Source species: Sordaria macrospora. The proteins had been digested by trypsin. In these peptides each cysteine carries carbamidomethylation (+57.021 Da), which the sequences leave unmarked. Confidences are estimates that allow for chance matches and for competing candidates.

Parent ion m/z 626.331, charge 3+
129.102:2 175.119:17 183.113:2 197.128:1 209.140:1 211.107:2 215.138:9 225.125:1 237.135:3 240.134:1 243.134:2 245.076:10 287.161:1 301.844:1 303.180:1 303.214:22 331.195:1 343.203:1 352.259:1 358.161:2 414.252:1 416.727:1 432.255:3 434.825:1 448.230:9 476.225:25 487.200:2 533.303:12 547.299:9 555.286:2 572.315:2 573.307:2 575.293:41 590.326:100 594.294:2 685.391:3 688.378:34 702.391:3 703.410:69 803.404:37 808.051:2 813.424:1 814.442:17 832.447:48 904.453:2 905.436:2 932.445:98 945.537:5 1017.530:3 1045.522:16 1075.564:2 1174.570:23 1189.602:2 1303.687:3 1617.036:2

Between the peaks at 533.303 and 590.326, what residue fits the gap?
They sit 57.023 apart, and that matches glycine (G) (residue mass 57.021).

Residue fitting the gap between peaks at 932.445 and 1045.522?
Observed difference: 113.077. Matching residue: leucine or isoleucine (L/I). Residue mass: 113.084.

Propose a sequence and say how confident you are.
* [-17.0265]-QVQHVIDEIELGTEKR, 0.99

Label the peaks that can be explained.
| m/z | ion |
|---|---|
| 175.119 | y1 |
| 303.214 | y2 |
| 432.255 | y3 |
| 533.303 | y4 |
| 590.326 | y5 |
| 703.410 | y6 |
| 832.447 | y7 |
| 416.727 | y7^2 |
| 945.537 | y8 |
| 1189.602 | y10 |
| 211.107 | b2 |
| 476.225 | b4 |
| 575.293 | b5 |
| 688.378 | b6 |
| 803.404 | b7 |
| 932.445 | b8 |
| 1045.522 | b9 |
| 1174.570 | b10 |
| 572.315 | y5-H2O |
| 685.391 | y6-H2O |
| 343.203 | y6-H2O^2 |
| 814.442 | y7-H2O |
| 183.113 | a2 |
| 448.230 | a4 |
| 547.299 | a5 |
| 904.453 | a8 |
| 1017.530 | a9 |
| 209.140 | HV-CO internal |
| 215.138 | EI-CO internal |
| 225.125 | EI-H2O internal |
| 237.135 | HV internal |
| 243.134 | EI internal |
| 245.076 | DE internal |
| 358.161 | IDE internal |
| 487.200 | DEIE internal |